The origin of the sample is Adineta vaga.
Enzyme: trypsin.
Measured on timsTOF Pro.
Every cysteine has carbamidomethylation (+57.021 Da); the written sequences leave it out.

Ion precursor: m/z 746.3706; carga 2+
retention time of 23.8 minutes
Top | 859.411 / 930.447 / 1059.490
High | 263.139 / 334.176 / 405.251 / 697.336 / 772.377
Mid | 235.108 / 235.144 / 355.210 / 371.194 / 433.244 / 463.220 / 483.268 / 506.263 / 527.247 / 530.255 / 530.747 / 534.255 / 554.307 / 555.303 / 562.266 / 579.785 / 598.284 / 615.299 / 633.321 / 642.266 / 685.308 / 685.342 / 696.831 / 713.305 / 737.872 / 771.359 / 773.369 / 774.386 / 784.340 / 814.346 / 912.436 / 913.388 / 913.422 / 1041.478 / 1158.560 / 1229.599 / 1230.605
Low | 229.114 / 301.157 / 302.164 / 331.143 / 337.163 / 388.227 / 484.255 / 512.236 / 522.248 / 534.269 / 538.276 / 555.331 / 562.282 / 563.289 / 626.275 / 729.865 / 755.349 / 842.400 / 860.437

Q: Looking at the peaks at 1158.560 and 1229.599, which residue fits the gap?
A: The two peaks differ by 71.039; this matches alanine (A), residue mass 71.037.

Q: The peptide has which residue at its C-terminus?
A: That is lysine (K).

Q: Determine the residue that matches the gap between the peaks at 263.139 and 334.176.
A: The step is 71.037; alanine (A) has residue mass 71.037 and matches it.

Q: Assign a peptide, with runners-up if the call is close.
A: VYAVEASSMAQHAK (99%)

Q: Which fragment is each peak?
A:
- int(YA), 235.108
- a2, 235.144
- b2, 263.139
- int(MAQ), 331.143
- b3, 334.176
- int(AQH), 337.163
- y3, 355.210
- int(AVEA), 371.194
- a4, 405.251
- b4, 433.244
- int(YAVE), 463.220
- y4, 483.268
- y10++, 530.255
- y5, 554.307
- b5, 562.282
- y11++, 579.785
- y12++, 615.299
- b6, 633.321
- y6, 685.342
- y13++, 696.831
- y7-NH3, 755.349
- y7, 772.377
- y8, 859.411
- y9-H2O, 912.436
- y9-NH3, 913.422
- y9, 930.447
- y10-H2O, 1041.478
- y10, 1059.490
- y11, 1158.560
- y12, 1229.599
- y12 M+1, 1230.605

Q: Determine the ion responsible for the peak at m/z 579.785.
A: The identity of the m/z 579.785 peak is y11++: the last 11 residues (VEASSMAQHAK), charge 2+.

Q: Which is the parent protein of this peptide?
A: type I protein arginine methyltransferase (EDS130_LOCUS16508, A0A814IGV1, Adineta ricciae), residues 187 to 200 (other genes whose proteins hold it: 4).